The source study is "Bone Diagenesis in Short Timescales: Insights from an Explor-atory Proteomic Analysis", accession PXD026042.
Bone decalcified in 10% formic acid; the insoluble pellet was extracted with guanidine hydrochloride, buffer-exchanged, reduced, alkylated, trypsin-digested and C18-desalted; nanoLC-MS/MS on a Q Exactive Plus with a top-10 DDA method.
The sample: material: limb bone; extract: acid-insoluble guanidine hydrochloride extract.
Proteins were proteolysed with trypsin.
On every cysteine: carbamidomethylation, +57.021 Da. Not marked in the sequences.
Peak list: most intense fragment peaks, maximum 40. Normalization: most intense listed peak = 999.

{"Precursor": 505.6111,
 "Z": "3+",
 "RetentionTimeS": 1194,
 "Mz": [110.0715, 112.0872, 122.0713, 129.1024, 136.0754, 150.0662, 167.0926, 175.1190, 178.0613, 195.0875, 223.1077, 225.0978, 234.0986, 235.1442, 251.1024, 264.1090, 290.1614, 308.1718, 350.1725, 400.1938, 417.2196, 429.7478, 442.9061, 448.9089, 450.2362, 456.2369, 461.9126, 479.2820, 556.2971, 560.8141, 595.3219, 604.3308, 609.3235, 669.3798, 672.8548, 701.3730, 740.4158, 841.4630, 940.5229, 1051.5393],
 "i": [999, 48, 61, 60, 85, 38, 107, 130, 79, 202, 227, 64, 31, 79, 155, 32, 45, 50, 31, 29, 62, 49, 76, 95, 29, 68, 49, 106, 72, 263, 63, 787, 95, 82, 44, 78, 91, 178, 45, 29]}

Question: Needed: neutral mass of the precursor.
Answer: In daltons, 1513.811, from (m/z − 1.00728) × 3.

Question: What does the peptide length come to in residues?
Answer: Length: 13 residues.

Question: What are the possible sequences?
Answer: LGHSYVTAIRNQR
Confidence: firm, 99%

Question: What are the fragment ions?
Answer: 175.1190 [y1 +R], 417.2196 [y3 +NQ], 429.7478 [y7^2], 479.2820 [y8^2 +V], 560.8141 [y9^2 +Y], 604.3308 [y10^2 +S], 672.8548 [y11^2 +H], 448.9089 [y11^3], 701.3730 [y12^2 +G], 308.1718 [b3 +LGH], 400.1938 [y3-17], 556.2971 [y4-17], 669.3798 [y5-17], 740.4158 [y6-17], 841.4630 [y7-17], 940.5229 [y8-17], 595.3219 [y10-18^2], 290.1614 [b3-18], 167.0926 [int. GH-28], 195.0875 [int. GH], 223.1077 [int. SY-28], 225.0978 [int. HS], 251.1024 [int. SY], 350.1725 [int. SYV], 110.0715 [immonium H], 112.0872 [immonium R-17], 136.0754 [immonium Y]